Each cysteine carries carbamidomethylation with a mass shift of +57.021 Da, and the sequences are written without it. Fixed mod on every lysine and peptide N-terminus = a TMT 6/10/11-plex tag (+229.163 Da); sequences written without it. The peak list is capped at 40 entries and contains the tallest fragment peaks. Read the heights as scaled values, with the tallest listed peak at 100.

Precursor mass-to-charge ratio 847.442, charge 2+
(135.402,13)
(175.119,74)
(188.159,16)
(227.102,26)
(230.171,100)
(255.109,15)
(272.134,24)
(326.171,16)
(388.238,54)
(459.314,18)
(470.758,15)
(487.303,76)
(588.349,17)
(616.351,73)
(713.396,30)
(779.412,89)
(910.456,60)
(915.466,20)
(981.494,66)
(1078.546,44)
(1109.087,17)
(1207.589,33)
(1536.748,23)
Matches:
#1 GTVEYMAPEVVNR	0.99
PTMs: only the fixed ones
Chemical formula: C71[13C]4H121N18[15N]O23S
Monoisotopic mass: 1692.8708 Da
Matched intensity: 87%
Termini: one end was not made by the enzyme
Order taken from the database: G1-T2, V10-N12
Fragment annotation: 175.119: y1, 227.102: internal PE, 230.171: cleaved tag, 272.134: y2-NH3, 326.171: internal PEV, 388.238: b2, 459.314: a3, 487.303: b3, 616.351: b4, 713.396: y6, 779.412: b5, 910.456: b6, 915.466: y8, 981.494: b7, 1078.546: b8, 1207.589: b9

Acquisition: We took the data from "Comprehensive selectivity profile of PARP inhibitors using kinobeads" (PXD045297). Origin (species): Homo sapiens. The sample: material: lysate mix of HEK293, K-562, HepG2 cells and placenta; method: kinobeads pull-down, TMT labelled. Digest: trypsin.